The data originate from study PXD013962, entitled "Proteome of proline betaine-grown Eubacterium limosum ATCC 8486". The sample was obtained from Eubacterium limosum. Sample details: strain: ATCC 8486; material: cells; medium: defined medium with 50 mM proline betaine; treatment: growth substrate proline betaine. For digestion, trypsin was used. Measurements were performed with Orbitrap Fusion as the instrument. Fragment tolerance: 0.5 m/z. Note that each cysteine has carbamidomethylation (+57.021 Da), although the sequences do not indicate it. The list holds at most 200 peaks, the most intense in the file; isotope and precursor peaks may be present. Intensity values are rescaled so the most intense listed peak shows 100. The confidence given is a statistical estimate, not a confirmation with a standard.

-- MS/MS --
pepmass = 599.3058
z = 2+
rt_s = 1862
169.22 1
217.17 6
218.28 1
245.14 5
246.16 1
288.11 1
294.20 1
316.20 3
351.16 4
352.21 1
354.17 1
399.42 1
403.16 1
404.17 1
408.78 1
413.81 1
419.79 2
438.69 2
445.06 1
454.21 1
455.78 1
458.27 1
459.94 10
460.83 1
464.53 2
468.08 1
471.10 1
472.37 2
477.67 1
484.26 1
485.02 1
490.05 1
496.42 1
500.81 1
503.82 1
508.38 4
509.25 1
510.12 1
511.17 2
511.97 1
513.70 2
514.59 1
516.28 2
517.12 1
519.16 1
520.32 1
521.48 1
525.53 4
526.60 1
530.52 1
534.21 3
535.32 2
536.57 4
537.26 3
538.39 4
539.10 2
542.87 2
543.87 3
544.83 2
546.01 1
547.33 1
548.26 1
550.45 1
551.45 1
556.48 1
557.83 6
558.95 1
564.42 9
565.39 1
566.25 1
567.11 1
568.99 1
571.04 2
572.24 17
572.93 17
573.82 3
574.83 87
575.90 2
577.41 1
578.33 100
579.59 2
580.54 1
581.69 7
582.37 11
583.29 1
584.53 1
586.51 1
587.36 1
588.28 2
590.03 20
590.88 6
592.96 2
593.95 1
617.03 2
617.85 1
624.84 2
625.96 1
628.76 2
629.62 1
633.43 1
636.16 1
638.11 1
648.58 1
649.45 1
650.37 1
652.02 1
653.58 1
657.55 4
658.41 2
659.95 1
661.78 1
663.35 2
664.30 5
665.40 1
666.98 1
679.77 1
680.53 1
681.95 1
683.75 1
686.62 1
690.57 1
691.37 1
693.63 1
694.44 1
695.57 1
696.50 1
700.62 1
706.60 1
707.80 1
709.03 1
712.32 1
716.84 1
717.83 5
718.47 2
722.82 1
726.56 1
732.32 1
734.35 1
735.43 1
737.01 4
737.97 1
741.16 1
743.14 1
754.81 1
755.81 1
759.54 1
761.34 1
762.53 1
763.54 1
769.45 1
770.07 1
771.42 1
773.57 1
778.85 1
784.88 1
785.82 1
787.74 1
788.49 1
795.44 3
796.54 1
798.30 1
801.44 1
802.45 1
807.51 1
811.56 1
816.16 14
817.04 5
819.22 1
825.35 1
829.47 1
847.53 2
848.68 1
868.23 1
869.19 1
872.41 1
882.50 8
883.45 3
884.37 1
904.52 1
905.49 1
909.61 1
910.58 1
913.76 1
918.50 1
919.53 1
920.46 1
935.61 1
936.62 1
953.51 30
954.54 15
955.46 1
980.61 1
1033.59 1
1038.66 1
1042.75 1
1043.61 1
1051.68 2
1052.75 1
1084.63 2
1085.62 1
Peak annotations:
953.51,y9
590.03,precursor-H2O++
954.54,y9 isotope
882.50,y8
217.17,a2
245.14,b2
664.30,y6
351.16,y3
883.45,y8 isotope
795.44,y7
316.20,b3
534.21,b5
663.35,b6
665.40,y6 isotope
796.54,y7 isotope
352.21,y3 isotope
Peptide call: IMASMEALGFK 0.99
Mods: none
Molecular formula: C53H88N12O15S2
Cleavages seen: 6 of 10
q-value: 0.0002
Protein match: DNA polymerase I (polA, A0ABT5UP84)
Species: Eubacterium limosum
Order not shown by the fragments: I1-M2, A7-L8, G9-K11